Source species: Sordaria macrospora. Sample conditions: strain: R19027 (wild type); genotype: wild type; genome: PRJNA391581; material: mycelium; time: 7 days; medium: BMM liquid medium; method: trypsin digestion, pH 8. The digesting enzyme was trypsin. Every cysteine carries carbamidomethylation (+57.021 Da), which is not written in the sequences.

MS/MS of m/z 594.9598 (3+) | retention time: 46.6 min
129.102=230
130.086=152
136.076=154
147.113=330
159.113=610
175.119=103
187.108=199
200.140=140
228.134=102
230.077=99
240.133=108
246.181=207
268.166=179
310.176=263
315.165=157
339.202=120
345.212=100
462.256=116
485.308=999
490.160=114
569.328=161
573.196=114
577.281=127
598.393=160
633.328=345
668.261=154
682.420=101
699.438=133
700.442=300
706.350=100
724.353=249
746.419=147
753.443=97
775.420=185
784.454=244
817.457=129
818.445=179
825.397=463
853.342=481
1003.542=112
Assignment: SVQVSM(ox)GPGVTFDSEVK [probable, 85%] / SVQVSMGP(ox)GVTFDSEVK [unlikely, 15%]
The fragments leave the site open.
Chemical formula: C76H123N19O28S; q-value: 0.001; Protein: NmrA-like domain-containing protein (SMACR_07756, A0A8S8ZQV8); Position in protein: 99-115; Organism: Sordaria macrospora; Termini: one end was not made by the enzyme
Assigned peaks for the first candidate: 147.113 -> y1 +K, 246.181 -> y2 +V, 462.256 -> y4 +SE, 577.281 -> y5 +D, 724.353 -> y6 +F, 825.397 -> y7 +T, 187.108 -> b2 +SV, 315.165 -> b3 +Q, 129.102 -> y1-H2O, 130.086 -> y1-NH3, 706.350 -> y6-H2O, 159.113 -> a2